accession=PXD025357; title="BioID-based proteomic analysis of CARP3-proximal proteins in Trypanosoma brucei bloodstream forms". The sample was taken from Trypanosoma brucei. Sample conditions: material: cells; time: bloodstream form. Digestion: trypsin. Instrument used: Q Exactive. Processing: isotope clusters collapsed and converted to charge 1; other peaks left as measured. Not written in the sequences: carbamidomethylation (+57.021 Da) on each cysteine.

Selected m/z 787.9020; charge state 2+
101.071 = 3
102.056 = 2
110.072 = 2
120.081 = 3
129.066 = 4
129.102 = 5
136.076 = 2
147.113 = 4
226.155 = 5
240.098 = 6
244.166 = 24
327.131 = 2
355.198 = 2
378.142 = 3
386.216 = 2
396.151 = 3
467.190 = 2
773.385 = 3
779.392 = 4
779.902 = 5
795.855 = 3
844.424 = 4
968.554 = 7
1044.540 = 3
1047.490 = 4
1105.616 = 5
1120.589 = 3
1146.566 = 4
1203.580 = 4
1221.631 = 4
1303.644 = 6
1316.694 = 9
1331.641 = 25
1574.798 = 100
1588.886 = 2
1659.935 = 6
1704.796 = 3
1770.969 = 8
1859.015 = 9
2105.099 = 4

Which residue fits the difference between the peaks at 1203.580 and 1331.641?
Difference 128.061, in line with glutamine (Q) (residue mass 128.059).

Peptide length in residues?
A total of 13 residues.

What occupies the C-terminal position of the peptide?
It is lysine (K).

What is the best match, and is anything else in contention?
(pyro)-QFLFREENVGQPK
Chance of being right: 99%

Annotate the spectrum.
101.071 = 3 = imm Q
102.056 = 2 = imm E
110.072 = 2 = ?
120.081 = 3 = imm F
129.066 = 4 = ?
129.102 = 5 = y1-H2O
136.076 = 2 = ?
147.113 = 4 = y1
226.155 = 5 = y2-H2O
240.098 = 6 = ?
244.166 = 24 = y2
327.131 = 2 = ?
355.198 = 2 = y3-NH3
378.142 = 3 = ?
386.216 = 2 = ?
396.151 = 3 = ?
467.190 = 2 = ?
773.385 = 3 = ?
779.392 = 4 = prec-NH3 2+
779.902 = 5 = ?
795.855 = 3 = ?
844.424 = 4 = ?
968.554 = 7 = ?
1044.540 = 3 = ?
1047.490 = 4 = b8
1105.616 = 5 = ?
1120.589 = 3 = ?
1146.566 = 4 = b9
1203.580 = 4 = b10
1221.631 = 4 = ?
1303.644 = 6 = a11
1316.694 = 9 = y11
1331.641 = 25 = b11
1574.798 = 100 = prec
1588.886 = 2 = ?
1659.935 = 6 = ?
1704.796 = 3 = ?
1770.969 = 8 = ?
1859.015 = 9 = ?
2105.099 = 4 = ?